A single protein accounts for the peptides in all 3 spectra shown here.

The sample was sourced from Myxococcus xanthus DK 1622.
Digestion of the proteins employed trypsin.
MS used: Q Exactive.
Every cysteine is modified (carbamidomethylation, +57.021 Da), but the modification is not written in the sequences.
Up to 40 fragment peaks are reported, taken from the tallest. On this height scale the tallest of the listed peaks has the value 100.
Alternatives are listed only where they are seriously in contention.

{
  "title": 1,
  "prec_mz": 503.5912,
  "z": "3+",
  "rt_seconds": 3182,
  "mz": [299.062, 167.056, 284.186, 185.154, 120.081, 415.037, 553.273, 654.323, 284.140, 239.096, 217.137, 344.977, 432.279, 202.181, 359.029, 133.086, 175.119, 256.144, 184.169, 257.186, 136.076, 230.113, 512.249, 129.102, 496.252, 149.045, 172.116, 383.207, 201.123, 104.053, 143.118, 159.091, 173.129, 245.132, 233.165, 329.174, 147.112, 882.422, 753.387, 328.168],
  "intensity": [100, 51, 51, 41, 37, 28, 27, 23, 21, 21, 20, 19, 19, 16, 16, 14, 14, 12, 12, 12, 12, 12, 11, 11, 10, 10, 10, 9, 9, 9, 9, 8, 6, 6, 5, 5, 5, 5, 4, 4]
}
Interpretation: MLPWVEVTGGTYR
Probability: 0.99
Matched peaks: 553.273 (y(5)); 654.323 (y(6)); 217.137 (a(2)); 175.119 (y(1)); 136.076 (immonium Y); 496.252 (y(4)); 104.053 (immonium M); 159.091 (immonium W); 245.132 (b(2)); 882.422 (y(8)); 753.387 (y(7))

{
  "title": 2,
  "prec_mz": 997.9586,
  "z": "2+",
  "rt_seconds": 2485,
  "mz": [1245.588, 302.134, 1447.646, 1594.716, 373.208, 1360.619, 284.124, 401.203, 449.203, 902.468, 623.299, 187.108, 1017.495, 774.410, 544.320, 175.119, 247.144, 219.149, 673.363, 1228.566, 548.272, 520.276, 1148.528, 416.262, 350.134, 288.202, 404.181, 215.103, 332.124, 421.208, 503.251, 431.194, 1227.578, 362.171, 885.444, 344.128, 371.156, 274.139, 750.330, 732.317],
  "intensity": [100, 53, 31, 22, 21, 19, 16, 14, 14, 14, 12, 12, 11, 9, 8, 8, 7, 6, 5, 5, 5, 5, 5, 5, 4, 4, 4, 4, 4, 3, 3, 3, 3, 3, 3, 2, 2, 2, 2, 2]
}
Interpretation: VSDVFSDPMDQTEQQLR
Probability: 0.99
Matched peaks: 1245.588 (y(10)); 302.134 (b(3)); 1447.646 (y(12)); 1594.716 (y(13)); 373.208 (a(4)); 1360.619 (y(11)); 284.124 (b(3)-H2O); 401.203 (b(4)); 449.203 (internal SDVF); 902.468 (y(7)); 623.299 (y(10)^2+); 187.108 (b(2)); 1017.495 (y(8)); 774.410 (y(6)); 544.320 (y(4)); 175.119 (y(1)); 247.144 (internal VF); 219.149 (internal VF-CO); 673.363 (y(5)); 1228.566 (y(10)-NH3); 548.272 (b(5)); 520.276 (a(5)); 1148.528 (y(9)); 416.262 (y(3)); 350.134 (internal FSD); 288.202 (y(2)); 215.103 (internal DV); 332.124 (internal FSD-H2O); 1227.578 (y(10)-H2O); 362.171 (internal DVF); 885.444 (y(7)-NH3); 344.128 (internal DPM); 274.139 (a(3)); 750.330 (b(7)); 732.317 (b(7)-H2O)

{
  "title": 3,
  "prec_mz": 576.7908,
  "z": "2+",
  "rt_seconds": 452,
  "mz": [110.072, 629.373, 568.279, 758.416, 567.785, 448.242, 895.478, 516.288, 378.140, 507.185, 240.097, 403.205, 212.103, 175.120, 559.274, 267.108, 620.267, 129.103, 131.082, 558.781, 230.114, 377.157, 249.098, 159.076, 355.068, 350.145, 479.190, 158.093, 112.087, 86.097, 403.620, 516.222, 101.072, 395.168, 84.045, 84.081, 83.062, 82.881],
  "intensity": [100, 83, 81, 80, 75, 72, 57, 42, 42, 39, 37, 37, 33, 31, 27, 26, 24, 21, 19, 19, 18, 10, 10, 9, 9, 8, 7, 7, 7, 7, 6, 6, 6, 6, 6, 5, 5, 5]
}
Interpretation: QEHELINNR
Probability: 0.99
Matched peaks: 110.072 (immonium H); 629.373 (y(5)); 568.279 (precursor-NH3^2+); 758.416 (y(6)); 567.785 (precursor-H2O^2+); 448.242 (y(7)^2+); 895.478 (y(7)); 516.288 (y(4)); 378.140 (b(3)-NH3); 507.185 (b(4)-NH3); 240.097 (b(2)-H2O); 403.205 (y(3)); 175.120 (y(1)); 267.108 (internal EH); 620.267 (b(5)-NH3); 230.114 (a(2)); 377.157 (b(3)-H2O); 249.098 (internal EH-H2O); 158.093 (y(1)-NH3); 112.087 (immonium R-NH3); 86.097 (immonium L/I); 101.072 (a(1)); 395.168 (b(3)); 84.045 (immonium E-H2O)

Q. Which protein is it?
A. Cyclic nucleotide-binding domain protein (MXAN_6249, Q1CYZ5).

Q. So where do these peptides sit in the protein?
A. MLPWVEVTGGTYR (45-57), VSDVFSDPMDQTEQQLR (268-284), QEHELINNR (294-302).

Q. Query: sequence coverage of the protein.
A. 39 of the 465 residues, or 8%.